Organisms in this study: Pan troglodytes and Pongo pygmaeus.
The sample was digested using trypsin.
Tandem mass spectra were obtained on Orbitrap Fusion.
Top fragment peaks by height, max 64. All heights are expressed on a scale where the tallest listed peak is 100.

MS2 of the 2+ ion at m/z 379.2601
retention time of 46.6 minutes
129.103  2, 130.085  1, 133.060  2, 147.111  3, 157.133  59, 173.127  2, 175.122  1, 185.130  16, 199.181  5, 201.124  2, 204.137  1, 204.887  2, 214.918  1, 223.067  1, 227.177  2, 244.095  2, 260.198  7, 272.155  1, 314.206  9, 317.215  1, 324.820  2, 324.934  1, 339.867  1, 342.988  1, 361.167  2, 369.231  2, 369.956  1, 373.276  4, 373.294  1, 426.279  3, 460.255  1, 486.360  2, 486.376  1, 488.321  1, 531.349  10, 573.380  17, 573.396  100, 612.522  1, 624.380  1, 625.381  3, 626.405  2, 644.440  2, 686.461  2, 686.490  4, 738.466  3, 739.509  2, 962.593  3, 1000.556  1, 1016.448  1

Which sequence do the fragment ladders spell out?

The precursor's neutral mass is 756.506 Da, given m/z 379.2601 and charge 2+.

y series read C-terminus first; origin at water plus a proton (19.018):
y1 147.111: +128.093 = K
y2 260.198: +113.087 = L/I
y3 373.276: +113.078 = L/I
y4 486.360: +113.084 = L/I
y5 573.396: +87.036 = S
y6 686.490: +113.094 = L/I
MH+ exceeds the last y ion by 71.02, corresponding to A

Calculated mass 756.511 Da; matched peptide AISILLK. Telling L from I takes more than these masses.

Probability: 0.95
Ions assigned: 573.396 (y5+), 157.133 (a2+), 185.130 (b2+), 314.206 (ISI internal), 260.198 (y2+), 199.181 (IL-CO internal), 373.276 (y3+), 686.490 (y6+), 147.111 (y1+), 486.360 (y4+), 201.124 (IS internal), 129.103 (y1-H2O+), 227.177 (IL internal), 173.127 (IS-CO internal), 130.085 (y1-NH3+)